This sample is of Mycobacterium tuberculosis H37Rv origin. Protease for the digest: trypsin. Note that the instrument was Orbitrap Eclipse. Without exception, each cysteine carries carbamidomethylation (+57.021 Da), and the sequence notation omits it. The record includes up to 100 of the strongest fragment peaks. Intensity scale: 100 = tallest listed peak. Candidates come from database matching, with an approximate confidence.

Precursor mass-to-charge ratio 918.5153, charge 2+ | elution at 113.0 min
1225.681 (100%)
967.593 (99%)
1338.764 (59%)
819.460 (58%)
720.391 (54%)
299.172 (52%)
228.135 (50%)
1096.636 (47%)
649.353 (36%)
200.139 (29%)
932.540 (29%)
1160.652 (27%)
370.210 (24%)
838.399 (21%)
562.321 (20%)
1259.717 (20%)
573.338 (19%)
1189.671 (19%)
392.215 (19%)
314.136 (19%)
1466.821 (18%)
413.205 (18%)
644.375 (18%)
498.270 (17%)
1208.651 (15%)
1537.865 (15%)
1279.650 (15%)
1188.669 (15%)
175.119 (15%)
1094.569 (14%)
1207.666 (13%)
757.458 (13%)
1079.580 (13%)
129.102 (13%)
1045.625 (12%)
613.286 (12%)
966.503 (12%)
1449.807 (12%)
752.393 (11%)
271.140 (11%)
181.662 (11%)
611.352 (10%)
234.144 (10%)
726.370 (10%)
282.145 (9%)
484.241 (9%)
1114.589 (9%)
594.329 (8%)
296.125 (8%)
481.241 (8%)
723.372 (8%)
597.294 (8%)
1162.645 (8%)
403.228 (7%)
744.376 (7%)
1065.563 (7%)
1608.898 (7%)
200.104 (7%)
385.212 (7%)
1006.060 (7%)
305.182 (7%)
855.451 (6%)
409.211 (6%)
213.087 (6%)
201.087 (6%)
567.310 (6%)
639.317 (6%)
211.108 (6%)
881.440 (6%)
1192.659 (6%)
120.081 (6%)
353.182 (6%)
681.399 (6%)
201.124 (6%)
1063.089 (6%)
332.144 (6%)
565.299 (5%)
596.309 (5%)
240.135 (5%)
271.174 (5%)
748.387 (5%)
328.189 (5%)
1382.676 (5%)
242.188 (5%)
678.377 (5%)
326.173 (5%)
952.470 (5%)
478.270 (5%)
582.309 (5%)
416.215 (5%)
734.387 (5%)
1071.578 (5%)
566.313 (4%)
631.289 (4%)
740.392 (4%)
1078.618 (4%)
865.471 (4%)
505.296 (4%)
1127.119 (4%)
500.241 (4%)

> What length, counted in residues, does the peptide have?
The peptide has 17 residues.

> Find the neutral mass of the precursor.
With 1.00728 as the proton mass, (m/z − 1.00728) × 2 = 1835.016 Da.

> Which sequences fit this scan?
NLAAQIEEPILAGLIDR (prob. 0.99)

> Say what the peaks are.
175.119 (y(1)); 200.104 (int AQ); 200.139 (a(2)); 211.108 (b(2)-NH3); 228.135 (b(2)); 271.140 (int AAQ); 271.174 (a(3)); 282.145 (b(3)-NH3); 299.172 (b(3)); 353.182 (b(4)-NH3); 370.210 (b(4)); 403.228 (y(3)); 481.241 (b(5)-NH3); 498.270 (b(5)); 573.338 (y(5)); 594.329 (b(6)-NH3); 611.352 (b(6)); 644.375 (y(6)); 723.372 (b(7)-NH3); 740.392 (b(7)); 757.458 (y(7)); 967.593 (y(9)); 1078.618 (y(10)-H2O); 1079.580 (b(10)); 1096.636 (y(10)); 1192.659 (b(11)); 1207.666 (y(11)-H2O); 1208.651 (y(11)-NH3); 1225.681 (y(11)); 1338.764 (y(12)); 1449.807 (y(13)-NH3); 1466.821 (y(13)); 1537.865 (y(14)); 1608.898 (y(15))
Likely also present: ETTVAELKPGSPDGIVDLLVASGLSASK/3 at m/z 918.83, with 234.144 (y(2)); 305.182 (y(3)); 332.144 (b(3)); 392.215 (y(4)); 505.296 (y(5)); 562.321 (y(6)); 649.353 (y(7)); 720.391 (y(8)); 744.376 (b(7)); 819.460 (y(9)); 932.540 (y(10)); 1045.625 (y(11)); 1160.652 (y(12)); 1259.717 (y(13)); 1382.676 (b(14))